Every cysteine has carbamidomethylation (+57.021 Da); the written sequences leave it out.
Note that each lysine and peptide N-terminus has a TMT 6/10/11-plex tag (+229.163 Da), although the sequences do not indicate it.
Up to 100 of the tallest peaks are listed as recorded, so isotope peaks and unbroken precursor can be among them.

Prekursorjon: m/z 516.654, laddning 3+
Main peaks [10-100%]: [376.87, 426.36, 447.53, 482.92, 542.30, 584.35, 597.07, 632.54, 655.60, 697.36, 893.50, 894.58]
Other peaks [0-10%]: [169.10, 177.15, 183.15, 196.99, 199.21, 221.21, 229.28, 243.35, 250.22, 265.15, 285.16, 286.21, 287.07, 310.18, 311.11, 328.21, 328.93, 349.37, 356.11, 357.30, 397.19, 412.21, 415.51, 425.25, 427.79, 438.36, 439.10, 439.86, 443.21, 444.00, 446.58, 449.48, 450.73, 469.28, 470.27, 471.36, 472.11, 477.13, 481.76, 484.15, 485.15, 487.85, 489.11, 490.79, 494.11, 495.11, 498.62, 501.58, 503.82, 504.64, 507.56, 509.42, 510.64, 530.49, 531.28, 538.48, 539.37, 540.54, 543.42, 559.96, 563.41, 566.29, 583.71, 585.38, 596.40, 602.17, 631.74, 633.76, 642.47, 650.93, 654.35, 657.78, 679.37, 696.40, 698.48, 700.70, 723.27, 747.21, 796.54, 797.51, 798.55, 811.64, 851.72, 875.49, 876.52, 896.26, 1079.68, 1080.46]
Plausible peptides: unknown
Neutral mass: 1546.940 Da

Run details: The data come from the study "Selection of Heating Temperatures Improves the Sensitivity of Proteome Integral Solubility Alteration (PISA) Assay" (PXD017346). The sample is from Homo sapiens. Recorded for this sample: material: cell line lysate. The proteins underwent trypsin digestion. The mass spectrometer used was Orbitrap Fusion, with CID as the fragmentation method. Fragment m/z values are accurate only to about 0.5.